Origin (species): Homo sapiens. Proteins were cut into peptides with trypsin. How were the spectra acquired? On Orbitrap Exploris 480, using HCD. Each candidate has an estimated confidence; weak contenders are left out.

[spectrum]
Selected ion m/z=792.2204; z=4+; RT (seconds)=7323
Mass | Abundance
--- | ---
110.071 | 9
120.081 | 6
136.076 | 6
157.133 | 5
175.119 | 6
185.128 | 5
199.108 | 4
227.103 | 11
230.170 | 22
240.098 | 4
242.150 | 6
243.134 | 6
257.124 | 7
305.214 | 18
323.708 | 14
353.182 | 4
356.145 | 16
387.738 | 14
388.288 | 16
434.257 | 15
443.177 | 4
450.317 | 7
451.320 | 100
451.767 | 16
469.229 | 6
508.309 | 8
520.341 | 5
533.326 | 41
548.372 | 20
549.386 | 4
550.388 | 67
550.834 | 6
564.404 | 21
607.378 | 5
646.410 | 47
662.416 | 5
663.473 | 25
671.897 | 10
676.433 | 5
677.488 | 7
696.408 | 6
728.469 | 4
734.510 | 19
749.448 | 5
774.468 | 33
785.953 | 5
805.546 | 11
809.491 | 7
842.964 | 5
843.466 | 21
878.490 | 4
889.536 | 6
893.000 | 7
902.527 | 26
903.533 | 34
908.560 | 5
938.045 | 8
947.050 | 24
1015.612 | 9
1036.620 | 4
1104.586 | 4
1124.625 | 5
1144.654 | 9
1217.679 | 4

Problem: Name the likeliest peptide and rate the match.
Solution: (tmtpro)-EVLQQLETQK(tmtpro)SPEELAALVK(tmtpro) (0.99)

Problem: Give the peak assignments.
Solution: 157.133: internal LA-CO, 185.128: internal LA, 199.108: internal PE-CO, 227.103: internal PE, 242.150: internal LQ, 243.134: internal LE, 257.124: internal QQ, 305.214: intact tag, 356.145: internal PEE, 434.257: b1, 443.177: internal SPEE, 451.320: y1, 469.229: internal PEEL, 520.341: internal K(tmtpro)S, 533.326: b2, 550.388: y2, 646.410: b3, 662.416: internal TQK(tmtpro), 663.473: y3, 671.897: y10-H2O++, 734.510: y4, 749.448: internal TQK(tmtpro)S, 774.468: b4, 805.546: y5, 902.527: b5, 903.533: b10++, 938.045: b11-H2O++, 947.050: b11++, 1015.612: b6, 1124.625: b14++, 1144.654: b7

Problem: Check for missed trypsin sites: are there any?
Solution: The chain stayed uncut after K10, which makes 1.

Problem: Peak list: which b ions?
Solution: b1, b2, b3, b4, b5, b6, b7, b10, b11 and b14.

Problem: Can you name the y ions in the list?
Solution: y1, y2, y3, y4 and y5.